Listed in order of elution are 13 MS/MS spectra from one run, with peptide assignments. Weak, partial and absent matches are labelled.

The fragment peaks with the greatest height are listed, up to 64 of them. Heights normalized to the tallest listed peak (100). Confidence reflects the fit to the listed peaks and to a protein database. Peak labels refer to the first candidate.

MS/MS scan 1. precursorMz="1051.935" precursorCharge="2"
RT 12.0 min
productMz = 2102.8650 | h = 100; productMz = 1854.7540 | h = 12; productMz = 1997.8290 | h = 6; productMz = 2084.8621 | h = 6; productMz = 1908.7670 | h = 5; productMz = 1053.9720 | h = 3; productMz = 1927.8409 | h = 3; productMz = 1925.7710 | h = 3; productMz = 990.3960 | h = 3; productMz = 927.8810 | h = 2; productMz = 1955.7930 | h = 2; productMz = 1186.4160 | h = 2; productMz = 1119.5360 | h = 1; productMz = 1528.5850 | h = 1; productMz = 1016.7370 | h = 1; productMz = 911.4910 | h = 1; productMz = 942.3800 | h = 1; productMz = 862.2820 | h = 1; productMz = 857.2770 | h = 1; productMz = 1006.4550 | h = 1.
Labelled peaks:
| m/z | ion |
|---|---|
| 1854.7540 | y16 |
| 927.8810 | y16^2 |
| 1955.7930 | y17 +T |
| 1119.5360 | b10 |
| 1997.8290 | b17 |
| 1908.7670 | b16-H2O |
| 2102.8650 | precursor |
Match: FTPTETNKAEQC(cam)C(cam)EETAS
ID confidence: tentative, 60%
Close rivals: anything else - tentative, 40%

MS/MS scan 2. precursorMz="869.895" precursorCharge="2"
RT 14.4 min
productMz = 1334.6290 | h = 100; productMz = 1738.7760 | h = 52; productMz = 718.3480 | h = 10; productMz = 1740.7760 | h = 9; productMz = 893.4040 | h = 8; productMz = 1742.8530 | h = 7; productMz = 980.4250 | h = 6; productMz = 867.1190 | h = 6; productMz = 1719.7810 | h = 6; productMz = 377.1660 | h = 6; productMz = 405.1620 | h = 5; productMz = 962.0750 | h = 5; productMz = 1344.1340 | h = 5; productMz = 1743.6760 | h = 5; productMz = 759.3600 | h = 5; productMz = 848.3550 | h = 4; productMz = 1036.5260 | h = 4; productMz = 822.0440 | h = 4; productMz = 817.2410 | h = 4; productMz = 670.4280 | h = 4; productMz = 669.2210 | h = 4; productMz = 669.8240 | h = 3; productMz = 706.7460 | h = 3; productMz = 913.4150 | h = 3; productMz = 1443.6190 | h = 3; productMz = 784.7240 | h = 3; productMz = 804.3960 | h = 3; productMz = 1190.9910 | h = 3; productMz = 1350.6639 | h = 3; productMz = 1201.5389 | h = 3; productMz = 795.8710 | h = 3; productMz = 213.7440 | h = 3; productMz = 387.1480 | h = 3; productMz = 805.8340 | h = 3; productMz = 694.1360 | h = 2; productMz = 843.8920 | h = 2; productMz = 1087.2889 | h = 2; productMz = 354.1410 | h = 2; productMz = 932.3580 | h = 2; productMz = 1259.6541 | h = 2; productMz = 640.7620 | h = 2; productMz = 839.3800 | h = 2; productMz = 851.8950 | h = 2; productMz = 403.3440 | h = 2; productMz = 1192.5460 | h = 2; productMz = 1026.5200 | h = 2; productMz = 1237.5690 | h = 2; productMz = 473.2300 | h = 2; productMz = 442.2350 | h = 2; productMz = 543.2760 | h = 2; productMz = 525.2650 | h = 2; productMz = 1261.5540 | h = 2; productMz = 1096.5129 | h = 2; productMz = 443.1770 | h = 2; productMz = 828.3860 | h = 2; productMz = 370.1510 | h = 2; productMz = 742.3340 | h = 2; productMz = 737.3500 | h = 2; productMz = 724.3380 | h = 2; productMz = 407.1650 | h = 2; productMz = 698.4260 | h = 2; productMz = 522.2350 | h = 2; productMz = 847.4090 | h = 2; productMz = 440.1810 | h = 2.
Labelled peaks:
| m/z | ion |
|---|---|
| 893.4040 | y8 |
| 980.4250 | y9 +S |
| 1237.5690 | y12 +GSL |
| 1334.6290 | y13 +P |
| 718.3480 | y14^2 +T |
| 405.1620 | b4 |
| 759.3600 | b8 |
| 1261.5540 | b13 |
| 387.1480 | b4-H2O |
| 828.3860 | b9-H2O |
| 1443.6190 | b15-H2O |
| 377.1660 | a4 |
| 1738.7760 | precursor |
Match: SESTPGSLSGTEQAEMK
ID confidence: leaning, 70%
Close rivals: anything else - doubtful, 30%

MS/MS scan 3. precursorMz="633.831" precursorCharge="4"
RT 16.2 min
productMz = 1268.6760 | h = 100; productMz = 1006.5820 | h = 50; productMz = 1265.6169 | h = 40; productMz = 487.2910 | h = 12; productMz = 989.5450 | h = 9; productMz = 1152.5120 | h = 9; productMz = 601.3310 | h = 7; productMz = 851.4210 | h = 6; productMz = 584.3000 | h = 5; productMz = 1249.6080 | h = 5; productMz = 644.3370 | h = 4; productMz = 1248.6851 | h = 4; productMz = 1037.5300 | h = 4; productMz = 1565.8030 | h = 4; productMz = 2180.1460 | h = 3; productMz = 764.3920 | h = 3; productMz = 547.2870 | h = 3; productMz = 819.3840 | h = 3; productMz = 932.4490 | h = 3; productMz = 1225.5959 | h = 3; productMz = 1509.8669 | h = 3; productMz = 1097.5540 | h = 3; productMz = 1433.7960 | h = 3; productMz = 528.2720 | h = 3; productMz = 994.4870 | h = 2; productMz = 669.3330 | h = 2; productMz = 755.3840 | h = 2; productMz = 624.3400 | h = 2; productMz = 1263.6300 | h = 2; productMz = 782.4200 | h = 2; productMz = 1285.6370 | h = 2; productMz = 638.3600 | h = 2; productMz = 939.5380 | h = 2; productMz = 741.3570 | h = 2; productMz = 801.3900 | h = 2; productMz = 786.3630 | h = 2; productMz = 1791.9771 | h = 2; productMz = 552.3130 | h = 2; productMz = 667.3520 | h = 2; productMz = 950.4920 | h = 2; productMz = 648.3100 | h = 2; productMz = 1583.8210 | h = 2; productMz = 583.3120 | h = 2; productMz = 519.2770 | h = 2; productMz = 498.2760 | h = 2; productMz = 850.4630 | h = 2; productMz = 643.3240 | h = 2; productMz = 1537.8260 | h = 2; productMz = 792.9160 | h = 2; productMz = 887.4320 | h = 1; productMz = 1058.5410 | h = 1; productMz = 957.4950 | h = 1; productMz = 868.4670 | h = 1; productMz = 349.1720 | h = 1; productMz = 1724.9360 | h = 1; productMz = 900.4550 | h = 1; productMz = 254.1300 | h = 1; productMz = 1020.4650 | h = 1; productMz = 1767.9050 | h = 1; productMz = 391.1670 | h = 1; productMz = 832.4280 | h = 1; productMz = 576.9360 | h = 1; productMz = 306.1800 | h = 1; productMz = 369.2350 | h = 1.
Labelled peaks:
| m/z | ion |
|---|---|
| 487.2910 | y5 |
| 601.3310 | y6 +N |
| 764.3920 | y7 +Y |
| 851.4210 | y8 +S |
| 950.4920 | y9 +V |
| 1037.5300 | y10 +S |
| 519.2770 | y10^2 |
| 624.3400 | y12^2 +PI |
| 1791.9771 | y17 |
| 741.3570 | b6 |
| 1285.6370 | b11 |
| 643.3240 | b11^2 |
| 528.2720 | b14^3 +PIS |
| 583.3120 | y6-H2O |
| 584.3000 | y6-NH3 |
| 1565.8030 | b14-NH3 |
| 832.4280 | b15-H2O^2 |
| 957.4950 | b17-H2O^2 |
Match: (cam)-TSETKHDTSLKPISVSYNPATAK
ID confidence: doubtful, 15%
Close rivals: TSETKH(cam)DTSLKPISVSYNPATAK - doubtful, 10%; TSETK(cam)HDTSLKPISVSYNPATAK - doubtful, 5%; anything else - leaning, 70%
The peaks do not settle the modification site.

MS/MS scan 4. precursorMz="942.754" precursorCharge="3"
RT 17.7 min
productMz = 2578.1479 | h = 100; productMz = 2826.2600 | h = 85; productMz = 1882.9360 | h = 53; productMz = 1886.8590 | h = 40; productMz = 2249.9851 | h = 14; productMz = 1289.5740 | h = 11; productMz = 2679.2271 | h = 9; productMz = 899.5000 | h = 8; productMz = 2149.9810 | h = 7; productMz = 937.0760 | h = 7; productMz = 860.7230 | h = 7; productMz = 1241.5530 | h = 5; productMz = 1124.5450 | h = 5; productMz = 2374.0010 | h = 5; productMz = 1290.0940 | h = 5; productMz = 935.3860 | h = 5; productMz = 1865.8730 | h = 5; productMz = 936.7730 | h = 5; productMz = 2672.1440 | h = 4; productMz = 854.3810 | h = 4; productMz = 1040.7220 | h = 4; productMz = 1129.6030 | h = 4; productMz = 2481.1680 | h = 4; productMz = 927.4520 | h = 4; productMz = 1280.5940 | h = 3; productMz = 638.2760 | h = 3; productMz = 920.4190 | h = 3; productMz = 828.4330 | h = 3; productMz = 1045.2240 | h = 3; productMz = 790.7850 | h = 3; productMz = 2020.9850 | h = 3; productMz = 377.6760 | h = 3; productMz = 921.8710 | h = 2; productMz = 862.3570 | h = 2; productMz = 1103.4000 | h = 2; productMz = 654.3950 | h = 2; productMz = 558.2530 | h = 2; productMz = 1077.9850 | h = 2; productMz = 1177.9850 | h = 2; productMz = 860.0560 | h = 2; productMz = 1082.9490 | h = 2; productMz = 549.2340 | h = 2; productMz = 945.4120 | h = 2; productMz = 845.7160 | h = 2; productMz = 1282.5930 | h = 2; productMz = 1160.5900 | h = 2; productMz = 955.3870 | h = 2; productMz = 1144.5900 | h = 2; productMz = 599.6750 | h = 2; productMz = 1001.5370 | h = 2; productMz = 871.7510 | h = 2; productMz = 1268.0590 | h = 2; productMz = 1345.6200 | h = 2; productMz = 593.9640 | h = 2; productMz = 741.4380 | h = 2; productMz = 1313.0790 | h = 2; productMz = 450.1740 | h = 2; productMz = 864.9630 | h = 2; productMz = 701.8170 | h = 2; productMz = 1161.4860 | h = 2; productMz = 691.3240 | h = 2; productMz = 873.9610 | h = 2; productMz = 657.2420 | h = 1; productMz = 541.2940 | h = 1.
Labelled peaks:
| m/z | ion |
|---|---|
| 654.3950 | y6 |
| 741.4380 | y7 +S |
| 899.5000 | y9 +AS |
| 1129.6030 | y11 +ET |
| 854.3810 | y15^2 |
| 2149.9810 | y19 |
| 2481.1680 | y22 +TET |
| 2578.1479 | y23 +P |
| 1289.5740 | y23^2 |
| 2679.2271 | y24 +T |
| 945.4120 | y17-H2O^2 |
| 1280.5940 | y23-H2O^2 |
| 558.2530 | b5-H2O |
| 955.3870 | b16-H2O^2 |
| 1177.9850 | b21-H2O^2 |
| 936.7730 | precursor-H2O^3 |
| 937.0760 | precursor-NH3^3 |
Match: FTPTETNKAEQ(deam)C(cam)C(cam)EETASSISLHGK
ID confidence: leaning, 65%
Close rivals: FTPTETN(deam)KAEQC(cam)C(cam)EETASSISLHGK - doubtful, 15%; anything else - doubtful, 20%
The peaks do not settle the modification site.

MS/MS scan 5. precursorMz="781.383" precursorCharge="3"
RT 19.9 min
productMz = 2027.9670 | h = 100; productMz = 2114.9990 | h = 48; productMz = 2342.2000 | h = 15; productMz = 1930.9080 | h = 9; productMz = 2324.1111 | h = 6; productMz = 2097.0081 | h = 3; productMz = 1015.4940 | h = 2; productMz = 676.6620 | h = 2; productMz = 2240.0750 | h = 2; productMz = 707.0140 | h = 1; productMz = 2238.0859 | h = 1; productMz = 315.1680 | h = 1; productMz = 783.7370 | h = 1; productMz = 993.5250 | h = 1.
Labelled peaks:
| m/z | ion |
|---|---|
| 1930.9080 | y16 |
| 2027.9670 | y17 +P |
| 676.6620 | y17^3 |
| 2114.9990 | y18 +S |
| 315.1680 | b3 +NLS |
| 2097.0081 | y18-H2O |
Match: NLSPPLEQC(cam)VPDRGQQYQGR
ID confidence: tentative, 60%
Close rivals: anything else - tentative, 40%

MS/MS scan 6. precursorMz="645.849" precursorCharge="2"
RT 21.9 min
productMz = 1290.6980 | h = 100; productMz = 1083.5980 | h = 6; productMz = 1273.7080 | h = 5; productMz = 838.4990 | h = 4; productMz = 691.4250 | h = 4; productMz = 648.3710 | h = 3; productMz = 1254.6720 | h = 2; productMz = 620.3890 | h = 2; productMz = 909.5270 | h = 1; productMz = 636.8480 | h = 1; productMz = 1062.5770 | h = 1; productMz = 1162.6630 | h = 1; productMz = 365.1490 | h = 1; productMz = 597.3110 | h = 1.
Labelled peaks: no ion series assigned
Match: unidentified

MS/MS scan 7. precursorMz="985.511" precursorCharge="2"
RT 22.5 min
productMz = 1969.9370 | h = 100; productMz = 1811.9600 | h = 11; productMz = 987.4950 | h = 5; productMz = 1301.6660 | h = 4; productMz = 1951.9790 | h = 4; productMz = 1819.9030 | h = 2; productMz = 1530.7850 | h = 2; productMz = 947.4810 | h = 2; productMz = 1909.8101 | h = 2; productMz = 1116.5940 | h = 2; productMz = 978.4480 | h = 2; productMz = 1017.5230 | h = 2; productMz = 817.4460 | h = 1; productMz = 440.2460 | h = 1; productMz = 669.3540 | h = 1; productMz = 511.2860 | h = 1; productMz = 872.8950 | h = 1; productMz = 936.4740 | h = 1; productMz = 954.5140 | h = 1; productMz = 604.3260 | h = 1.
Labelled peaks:
| m/z | ion |
|---|---|
| 604.3260 | y6 |
| 817.4460 | y9 +GGV |
| 1017.5230 | y11 +AE |
| 1116.5940 | y12 +V |
| 1301.6660 | y14 +GQ |
| 1530.7850 | y16 +TQ |
| 1811.9600 | y19 +PAI |
| 440.2460 | b5 |
| 669.3540 | b7 +TQ |
| 936.4740 | b10-NH3 |
Match: SAPAITQGQVAEGGVLDASAK
ID confidence: fairly confident, 90%
Close rivals: n/a
Cleavages seen: 7 of 20 | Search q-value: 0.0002

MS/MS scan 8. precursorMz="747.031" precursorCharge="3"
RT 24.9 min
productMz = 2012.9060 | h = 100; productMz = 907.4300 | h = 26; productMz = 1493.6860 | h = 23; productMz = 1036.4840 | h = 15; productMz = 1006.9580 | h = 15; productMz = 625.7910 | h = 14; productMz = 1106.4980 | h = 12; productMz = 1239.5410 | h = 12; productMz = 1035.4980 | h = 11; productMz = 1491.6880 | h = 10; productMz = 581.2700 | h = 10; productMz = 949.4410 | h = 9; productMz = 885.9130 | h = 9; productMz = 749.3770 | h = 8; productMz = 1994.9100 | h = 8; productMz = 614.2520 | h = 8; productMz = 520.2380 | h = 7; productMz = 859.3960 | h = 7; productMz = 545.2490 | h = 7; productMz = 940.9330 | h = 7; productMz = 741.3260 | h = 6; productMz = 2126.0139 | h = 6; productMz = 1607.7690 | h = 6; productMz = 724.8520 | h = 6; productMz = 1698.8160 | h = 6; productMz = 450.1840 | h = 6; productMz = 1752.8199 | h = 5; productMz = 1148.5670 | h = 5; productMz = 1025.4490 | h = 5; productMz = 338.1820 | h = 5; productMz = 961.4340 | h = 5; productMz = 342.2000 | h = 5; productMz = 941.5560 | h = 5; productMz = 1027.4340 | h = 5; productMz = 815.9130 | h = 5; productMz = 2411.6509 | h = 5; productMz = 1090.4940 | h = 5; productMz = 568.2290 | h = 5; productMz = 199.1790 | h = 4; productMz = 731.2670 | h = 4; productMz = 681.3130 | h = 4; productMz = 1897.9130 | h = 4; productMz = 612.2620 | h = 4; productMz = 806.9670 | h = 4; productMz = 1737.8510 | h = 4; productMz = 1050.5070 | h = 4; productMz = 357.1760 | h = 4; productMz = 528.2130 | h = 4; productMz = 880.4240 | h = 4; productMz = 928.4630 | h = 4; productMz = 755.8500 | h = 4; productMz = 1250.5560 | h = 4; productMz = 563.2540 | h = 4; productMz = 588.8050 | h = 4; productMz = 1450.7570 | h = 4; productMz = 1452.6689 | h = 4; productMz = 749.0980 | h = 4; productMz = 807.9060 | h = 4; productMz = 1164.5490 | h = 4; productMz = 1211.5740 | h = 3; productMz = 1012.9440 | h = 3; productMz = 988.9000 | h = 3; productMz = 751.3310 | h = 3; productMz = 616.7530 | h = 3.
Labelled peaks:
| m/z | ion |
|---|---|
| 338.1820 | y2 +YR |
| 581.2700 | y5 +GGE |
| 907.4300 | y9 |
| 1035.4980 | y10 +Q |
| 1148.5670 | y11 +L |
| 724.8520 | y13^2 +HY |
| 1897.9130 | y17 |
| 949.4410 | y17^2 |
| 2012.9060 | y18 +D |
| 1006.9580 | y18^2 |
| 2126.0139 | y19 +I |
| 342.2000 | b3 +LID |
| 928.4630 | b8 |
| 563.2540 | y5-H2O |
| 1752.8199 | y16-NH3 |
| 940.9330 | y17-NH3^2 |
| 1994.9100 | y18-H2O |
| 1698.8160 | b16-NH3 |
| 199.1790 | a2 |
| 357.1760 | int IDQ |
| 520.2380 | int IDQY |
Match: LIDQYGTHYLQS(-h2o)GSLGGEYR
ID confidence: tentative, 40%
Close rivals: LIDQYGTHYLQSGS(-h2o)LGGEYR - tentative, 40%; LIDQYGTHYLQSGSLGGE(-h2o)YR - doubtful, 5%; anything else - doubtful, 15%
The peaks do not settle the modification site.

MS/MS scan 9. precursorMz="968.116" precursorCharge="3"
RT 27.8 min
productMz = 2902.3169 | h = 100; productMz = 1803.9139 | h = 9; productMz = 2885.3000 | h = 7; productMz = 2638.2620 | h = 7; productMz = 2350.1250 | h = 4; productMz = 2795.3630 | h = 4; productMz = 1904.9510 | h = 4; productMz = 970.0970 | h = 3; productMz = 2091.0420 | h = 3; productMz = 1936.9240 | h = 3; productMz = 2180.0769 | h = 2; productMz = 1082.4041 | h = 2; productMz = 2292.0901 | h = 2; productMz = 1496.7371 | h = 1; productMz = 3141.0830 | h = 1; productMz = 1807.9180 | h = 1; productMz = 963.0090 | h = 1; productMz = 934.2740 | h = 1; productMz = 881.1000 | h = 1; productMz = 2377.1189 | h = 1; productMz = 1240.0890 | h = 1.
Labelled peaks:
| m/z | ion |
|---|---|
| 1496.7371 | y13 |
| 1803.9139 | y16 +PPI |
| 1904.9510 | y17 +T |
| 2091.0420 | y18 +W |
| 2350.1250 | y21 +GN(deam)S |
| 2638.2620 | y23 +C(cam)Q |
| 1082.4041 | b9-NH3 |
| 2902.3169 | precursor |
Match: YTC(cam)QGN(deam)SWTPPISNSLTC(cam)EKDTLTK
ID confidence: leaning, 65%
Close rivals: YTC(cam)QGNSWTPPISNSLTC(cam)EKDTLTK with an M+1 precursor - doubtful, 10%; YTC(cam)Q(deam)GNSWTPPISNSLTC(cam)EKDTLTK - doubtful, 10%

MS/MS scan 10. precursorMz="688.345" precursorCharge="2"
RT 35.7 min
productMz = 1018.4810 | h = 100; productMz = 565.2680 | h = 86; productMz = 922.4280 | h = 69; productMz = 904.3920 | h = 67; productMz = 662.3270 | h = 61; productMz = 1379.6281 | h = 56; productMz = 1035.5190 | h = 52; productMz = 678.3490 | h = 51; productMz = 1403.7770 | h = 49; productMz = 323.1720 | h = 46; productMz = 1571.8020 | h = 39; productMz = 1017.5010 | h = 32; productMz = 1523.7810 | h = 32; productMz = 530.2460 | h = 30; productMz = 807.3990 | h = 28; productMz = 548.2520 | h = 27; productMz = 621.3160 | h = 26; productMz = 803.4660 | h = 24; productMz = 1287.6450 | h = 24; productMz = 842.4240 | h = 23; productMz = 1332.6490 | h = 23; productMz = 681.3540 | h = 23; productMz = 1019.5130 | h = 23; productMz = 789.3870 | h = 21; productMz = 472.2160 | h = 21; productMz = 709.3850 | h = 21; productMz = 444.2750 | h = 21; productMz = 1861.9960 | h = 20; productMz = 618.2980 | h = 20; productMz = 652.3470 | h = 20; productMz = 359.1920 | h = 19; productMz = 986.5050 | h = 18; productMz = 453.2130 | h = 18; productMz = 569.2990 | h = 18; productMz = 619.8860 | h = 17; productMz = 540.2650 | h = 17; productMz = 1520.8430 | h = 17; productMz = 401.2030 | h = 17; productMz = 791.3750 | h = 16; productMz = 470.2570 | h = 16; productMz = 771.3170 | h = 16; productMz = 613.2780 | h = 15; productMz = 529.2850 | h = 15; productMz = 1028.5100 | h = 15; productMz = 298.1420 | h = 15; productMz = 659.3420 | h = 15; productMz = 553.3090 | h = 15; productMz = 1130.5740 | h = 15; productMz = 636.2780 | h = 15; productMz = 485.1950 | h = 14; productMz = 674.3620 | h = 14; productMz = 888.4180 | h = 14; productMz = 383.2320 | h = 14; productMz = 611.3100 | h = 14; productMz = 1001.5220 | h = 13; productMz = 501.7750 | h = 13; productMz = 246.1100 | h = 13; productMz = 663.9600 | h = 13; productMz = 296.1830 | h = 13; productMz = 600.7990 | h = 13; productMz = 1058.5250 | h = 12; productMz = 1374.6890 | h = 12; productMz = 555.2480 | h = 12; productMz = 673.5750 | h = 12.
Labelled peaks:
| m/z | ion |
|---|---|
| 565.2680 | y4 |
| 678.3490 | y5 +L |
| 807.3990 | y6 +E |
| 922.4280 | y7 +D |
| 1035.5190 | y8 +I |
| 569.2990 | b6 |
| 548.2520 | y4-NH3 |
| 789.3870 | y6-H2O |
| 1017.5010 | y8-H2O |
| 1018.4810 | y8-NH3 |
| 1130.5740 | y9-H2O |
| 1287.6450 | y11-NH3 |
| 323.1720 | b4-H2O |
| 383.2320 | int S(-h2o)SII |
Match: AS(-h2o)SIIDELFQDR
ID confidence: doubtful, 20%
Close rivals: ASS(-h2o)IIDELFQDR - doubtful, 15%; anything else - leaning, 65%
The peaks do not settle the modification site.

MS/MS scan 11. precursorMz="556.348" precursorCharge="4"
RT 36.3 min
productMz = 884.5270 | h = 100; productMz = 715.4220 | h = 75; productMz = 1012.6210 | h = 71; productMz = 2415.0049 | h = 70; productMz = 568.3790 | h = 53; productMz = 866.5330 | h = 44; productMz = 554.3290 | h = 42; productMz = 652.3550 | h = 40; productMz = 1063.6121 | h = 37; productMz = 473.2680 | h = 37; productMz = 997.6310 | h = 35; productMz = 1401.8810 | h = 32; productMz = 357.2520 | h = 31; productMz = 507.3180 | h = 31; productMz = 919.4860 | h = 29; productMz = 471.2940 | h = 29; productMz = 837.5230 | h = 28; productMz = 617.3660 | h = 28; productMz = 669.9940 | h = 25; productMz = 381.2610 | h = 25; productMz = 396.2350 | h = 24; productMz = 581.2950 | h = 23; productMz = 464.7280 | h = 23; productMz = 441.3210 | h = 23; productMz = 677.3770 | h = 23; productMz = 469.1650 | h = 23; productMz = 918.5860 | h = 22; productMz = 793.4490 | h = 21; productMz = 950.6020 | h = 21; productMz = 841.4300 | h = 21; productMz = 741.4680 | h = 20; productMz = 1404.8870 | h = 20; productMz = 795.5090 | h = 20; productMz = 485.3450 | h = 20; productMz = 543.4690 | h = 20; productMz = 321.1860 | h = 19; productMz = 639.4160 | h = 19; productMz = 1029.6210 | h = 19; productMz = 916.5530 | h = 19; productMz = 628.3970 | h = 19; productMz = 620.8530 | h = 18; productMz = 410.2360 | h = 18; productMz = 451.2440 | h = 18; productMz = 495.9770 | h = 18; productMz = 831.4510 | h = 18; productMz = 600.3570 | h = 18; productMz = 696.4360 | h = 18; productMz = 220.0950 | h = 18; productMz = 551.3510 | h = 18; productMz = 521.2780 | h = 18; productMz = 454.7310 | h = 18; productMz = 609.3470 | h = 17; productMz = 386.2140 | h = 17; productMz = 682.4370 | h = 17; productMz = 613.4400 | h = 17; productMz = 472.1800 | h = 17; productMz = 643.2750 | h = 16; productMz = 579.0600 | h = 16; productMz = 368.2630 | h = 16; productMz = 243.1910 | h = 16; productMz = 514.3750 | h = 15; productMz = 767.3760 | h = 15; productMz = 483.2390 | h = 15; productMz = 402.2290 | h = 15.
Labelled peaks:
| m/z | ion |
|---|---|
| 357.2520 | y3 +PIK |
| 617.3660 | y5 +PY |
| 884.5270 | y8 +PGI |
| 1012.6210 | y9 +K |
| 568.3790 | b5 |
| 639.4160 | b6 +A |
| 837.5230 | b8 +TP |
| 950.6020 | b9 +L |
| 551.3510 | b5-NH3 |
| 1029.6210 | b19-H2O^2 |
| 471.2940 | int PLFL |
Match: KLNLVATPLFLKPGIPYPIK
ID confidence: fairly confident, 90%
Close rivals: n/a
Cleavages seen: 8 of 19 | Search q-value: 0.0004

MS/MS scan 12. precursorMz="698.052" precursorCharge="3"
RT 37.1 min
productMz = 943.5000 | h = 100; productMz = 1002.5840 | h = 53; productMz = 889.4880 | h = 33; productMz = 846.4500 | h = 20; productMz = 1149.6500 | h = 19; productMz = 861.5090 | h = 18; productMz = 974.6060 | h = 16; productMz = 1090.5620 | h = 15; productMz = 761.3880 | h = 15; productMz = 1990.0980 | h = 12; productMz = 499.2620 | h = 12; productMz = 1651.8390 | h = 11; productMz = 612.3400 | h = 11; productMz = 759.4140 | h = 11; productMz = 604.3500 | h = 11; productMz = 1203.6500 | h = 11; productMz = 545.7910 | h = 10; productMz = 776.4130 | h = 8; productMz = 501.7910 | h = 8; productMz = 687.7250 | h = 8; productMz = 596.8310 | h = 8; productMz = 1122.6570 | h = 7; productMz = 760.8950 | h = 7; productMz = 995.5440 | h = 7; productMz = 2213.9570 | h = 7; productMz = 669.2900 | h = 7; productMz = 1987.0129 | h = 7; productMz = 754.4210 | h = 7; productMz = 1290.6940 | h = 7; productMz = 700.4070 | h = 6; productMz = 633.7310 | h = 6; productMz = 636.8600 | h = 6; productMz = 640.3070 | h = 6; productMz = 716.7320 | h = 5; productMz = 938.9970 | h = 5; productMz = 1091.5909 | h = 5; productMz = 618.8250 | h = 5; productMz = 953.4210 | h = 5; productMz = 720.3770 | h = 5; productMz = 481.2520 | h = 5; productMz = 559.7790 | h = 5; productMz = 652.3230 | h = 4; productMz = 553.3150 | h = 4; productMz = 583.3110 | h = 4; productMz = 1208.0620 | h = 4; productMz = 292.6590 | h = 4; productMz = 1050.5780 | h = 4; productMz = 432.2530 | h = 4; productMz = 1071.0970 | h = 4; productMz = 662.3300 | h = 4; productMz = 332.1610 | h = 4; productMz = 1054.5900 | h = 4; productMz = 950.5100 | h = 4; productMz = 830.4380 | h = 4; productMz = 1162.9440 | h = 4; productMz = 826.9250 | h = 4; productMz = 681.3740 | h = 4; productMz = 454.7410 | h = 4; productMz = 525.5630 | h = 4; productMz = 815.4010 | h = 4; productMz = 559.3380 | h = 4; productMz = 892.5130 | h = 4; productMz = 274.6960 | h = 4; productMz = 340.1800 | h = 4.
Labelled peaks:
| m/z | ion |
|---|---|
| 499.2620 | y4 |
| 612.3400 | y5 +I |
| 759.4140 | y6 +F |
| 846.4500 | y7 +S |
| 943.5000 | y8 +P |
| 1090.5620 | y9 +F |
| 545.7910 | y9^2 |
| 1203.6500 | y10 +L |
| 340.1800 | b5^2 |
| 776.4130 | b6 +P |
| 889.4880 | b7 +I |
| 1002.5840 | b8 +L |
| 501.7910 | b8^2 |
| 1149.6500 | b9 +F |
| 481.2520 | y4-H2O |
| 662.3300 | b5-NH3 |
| 332.1610 | int FPS |
Match: FFIRDPILFPSFIHSQK
ID confidence: confident, 99%
Close rivals: n/a
Cleavages seen: 9 of 16 | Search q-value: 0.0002

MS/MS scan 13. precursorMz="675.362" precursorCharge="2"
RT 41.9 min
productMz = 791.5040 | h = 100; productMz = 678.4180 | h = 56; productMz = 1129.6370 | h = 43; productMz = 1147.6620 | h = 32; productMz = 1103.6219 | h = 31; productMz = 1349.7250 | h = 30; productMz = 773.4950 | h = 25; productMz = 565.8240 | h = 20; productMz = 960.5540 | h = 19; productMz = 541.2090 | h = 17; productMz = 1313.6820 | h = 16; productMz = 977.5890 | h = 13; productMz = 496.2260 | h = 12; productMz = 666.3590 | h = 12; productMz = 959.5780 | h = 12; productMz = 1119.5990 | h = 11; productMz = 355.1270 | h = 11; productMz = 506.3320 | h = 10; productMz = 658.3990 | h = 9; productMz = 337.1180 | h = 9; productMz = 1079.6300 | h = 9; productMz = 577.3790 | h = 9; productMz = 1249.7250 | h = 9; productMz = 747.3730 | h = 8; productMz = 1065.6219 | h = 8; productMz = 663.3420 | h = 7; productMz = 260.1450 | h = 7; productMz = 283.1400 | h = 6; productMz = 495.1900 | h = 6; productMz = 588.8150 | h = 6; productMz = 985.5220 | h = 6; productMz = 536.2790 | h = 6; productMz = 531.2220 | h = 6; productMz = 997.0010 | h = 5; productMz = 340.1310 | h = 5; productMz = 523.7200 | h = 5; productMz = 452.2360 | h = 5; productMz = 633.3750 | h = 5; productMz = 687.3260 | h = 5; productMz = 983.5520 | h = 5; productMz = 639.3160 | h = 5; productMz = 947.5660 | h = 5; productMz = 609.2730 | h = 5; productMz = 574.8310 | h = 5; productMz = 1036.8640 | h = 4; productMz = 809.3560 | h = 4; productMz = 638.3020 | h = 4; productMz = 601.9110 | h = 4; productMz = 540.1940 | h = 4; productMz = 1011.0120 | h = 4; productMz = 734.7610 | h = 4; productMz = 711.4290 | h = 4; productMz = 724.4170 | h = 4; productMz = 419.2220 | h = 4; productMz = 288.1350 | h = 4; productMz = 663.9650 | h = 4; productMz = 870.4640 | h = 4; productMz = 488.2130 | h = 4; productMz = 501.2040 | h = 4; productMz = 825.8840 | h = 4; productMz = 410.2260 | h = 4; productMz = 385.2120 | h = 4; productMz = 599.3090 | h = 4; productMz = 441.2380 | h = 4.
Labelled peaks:
| m/z | ion |
|---|---|
| 506.3320 | y4 |
| 577.3790 | y5 +A |
| 678.4180 | y6 +T |
| 791.5040 | y7 +L |
| 977.5890 | y8 +W |
| 1147.6620 | y10 +ST(-h2o) |
| 773.4950 | y7-H2O |
| 959.5780 | y8-H2O |
| 960.5540 | y8-NH3 |
| 1129.6370 | y10-H2O |
| 565.8240 | y10-NH3^2 |
| 355.1270 | b4-H2O |
| 541.2090 | b5-H2O |
| 666.3590 | precursor-H2O^2 |
| 1349.7250 | precursor |
Match: DSST(-h2o)WLTAFVLK
ID confidence: tentative, 45%
Close rivals: DSS(-h2o)TWLTAFVLK - doubtful, 35%; anything else - doubtful, 20%
The peaks do not settle the modification site.

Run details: Species sampled: Homo sapiens. Digestion: trypsin. Measured on maXis.